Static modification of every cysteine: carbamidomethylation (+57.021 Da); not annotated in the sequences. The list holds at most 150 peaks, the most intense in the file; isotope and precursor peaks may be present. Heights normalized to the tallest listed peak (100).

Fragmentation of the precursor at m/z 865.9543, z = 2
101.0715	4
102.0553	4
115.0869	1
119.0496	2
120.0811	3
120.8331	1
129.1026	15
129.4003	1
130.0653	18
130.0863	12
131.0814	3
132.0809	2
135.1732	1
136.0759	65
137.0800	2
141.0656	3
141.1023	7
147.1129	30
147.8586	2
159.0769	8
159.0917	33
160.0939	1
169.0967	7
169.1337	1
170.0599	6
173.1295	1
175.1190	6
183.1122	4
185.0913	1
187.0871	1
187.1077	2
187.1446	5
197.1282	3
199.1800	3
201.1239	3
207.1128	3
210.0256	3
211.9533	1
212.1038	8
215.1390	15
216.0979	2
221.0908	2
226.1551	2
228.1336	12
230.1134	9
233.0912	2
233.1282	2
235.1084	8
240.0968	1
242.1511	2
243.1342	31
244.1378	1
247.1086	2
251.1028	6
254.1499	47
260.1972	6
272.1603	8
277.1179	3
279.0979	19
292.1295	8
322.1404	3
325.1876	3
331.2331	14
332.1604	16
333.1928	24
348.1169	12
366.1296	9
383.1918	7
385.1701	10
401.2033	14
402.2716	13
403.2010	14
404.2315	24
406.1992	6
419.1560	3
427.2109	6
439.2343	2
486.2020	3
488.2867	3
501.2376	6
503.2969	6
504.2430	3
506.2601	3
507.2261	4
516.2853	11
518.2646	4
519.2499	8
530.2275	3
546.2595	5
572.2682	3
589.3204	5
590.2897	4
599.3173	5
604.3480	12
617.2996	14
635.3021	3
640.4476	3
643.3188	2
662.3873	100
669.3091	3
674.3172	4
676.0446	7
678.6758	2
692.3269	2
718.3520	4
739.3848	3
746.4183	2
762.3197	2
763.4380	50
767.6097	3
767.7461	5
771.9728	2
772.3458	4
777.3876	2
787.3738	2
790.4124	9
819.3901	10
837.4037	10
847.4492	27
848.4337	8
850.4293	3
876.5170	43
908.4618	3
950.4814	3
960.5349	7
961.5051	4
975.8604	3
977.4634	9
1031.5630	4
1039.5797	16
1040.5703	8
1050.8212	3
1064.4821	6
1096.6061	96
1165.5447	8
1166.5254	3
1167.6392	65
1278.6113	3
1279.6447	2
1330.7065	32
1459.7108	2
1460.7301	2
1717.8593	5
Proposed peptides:
* GTLEYAGYLTPYAALK, high
Formula: C82H123N17O24; Theoretical neutral mass: 1729.8927 Da; Precursor error: +0.8 ppm; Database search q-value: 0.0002; Source protein: Glycerol-3-phosphate dehydrogenase (Tb11.02.5280, Q384S7); Protein positions: 186-201; Species: Trypanosoma brucei
Annotated peaks: 662.3873: y6, 1096.6061: y10, 136.0759: Y immonium, 1167.6392: y11, 763.4380: y7, 254.1499: b3-H2O, 876.5170: y8, 1330.7065: y12, 243.1342: int LE, 147.1129: y1, 332.1604: int PYA, 1039.5797: y9, 129.1026: y1-H2O, 215.1390: int TL, 403.2010: int PYAA, 617.2996: b6-H2O, 331.2331: y3, 401.2033: b4, 402.2716: y4, 130.0863: y1-NH3, 516.2853: int PYAAL, 272.1603: b3, 159.0769: b2, 235.1084: int YA, 292.1295: int YAG, 383.1918: b4-H2O, 406.1992: int LEY, 260.1972: y2, 187.1446: int TL-CO, 546.2595: b5-H2O, 674.3172: b7-H2O, 102.0553: E immonium, 131.0814: a2, 207.1128: int YA-CO, 141.0656: b2-H2O, 635.3021: b6, 197.1282: int TL-H2O, 137.0800: Y immonium iso1, 221.0908: int GY, 692.3269: b7, 244.1378: int LE iso1

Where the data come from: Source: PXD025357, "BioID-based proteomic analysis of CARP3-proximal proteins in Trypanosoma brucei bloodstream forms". Organism: Trypanosoma brucei. Conditions of this sample: material: cells; time: bloodstream form. Digestion enzyme: trypsin. Mass spectrometer: Q Exactive. Fragment peaks have been charge-reduced to 1+ wherever their charge could be determined.